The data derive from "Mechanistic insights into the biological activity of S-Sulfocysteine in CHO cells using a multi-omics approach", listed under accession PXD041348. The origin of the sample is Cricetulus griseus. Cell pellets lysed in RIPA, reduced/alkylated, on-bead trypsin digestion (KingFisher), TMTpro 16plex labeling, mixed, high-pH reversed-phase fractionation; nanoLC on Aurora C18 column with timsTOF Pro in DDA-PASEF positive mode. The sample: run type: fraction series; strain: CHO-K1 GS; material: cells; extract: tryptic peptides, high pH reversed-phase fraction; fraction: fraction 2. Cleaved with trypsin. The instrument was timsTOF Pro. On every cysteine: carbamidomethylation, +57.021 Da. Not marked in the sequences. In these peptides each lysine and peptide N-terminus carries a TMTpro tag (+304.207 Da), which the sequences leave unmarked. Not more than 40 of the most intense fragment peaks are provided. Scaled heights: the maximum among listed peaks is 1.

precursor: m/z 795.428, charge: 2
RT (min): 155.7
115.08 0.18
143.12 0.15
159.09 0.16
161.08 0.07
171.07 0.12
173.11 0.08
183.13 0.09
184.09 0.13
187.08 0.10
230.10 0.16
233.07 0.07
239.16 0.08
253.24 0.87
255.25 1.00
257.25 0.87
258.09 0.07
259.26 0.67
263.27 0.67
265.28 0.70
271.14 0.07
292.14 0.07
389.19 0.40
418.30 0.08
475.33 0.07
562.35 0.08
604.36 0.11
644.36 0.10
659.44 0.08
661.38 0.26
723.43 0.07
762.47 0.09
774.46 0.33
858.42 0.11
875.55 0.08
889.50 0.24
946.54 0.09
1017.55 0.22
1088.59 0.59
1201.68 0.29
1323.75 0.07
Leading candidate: IGEGLDQALPCL
ID confidence: 99%
Mods: only the fixed ones
Bonds covered: 9 of 11
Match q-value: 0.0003
Protein match: Small nuclear ribonucleoprotein polypeptide A' (Snrpa1, A0A3L7HXL1)
Taxon: Cricetulus griseus
Residues the ladder does not order: G2-E3, C11-L12
Fragment annotation: 292.14 [y_2]; 389.19 [y_3]; 418.30 [b_1]; 604.36 [b_3]; 661.38 [b_4]; 774.46 [b_5]; 889.50 [b_6]; 1017.55 [b_7]; 1088.59 [b_8]; 1201.68 [b_9]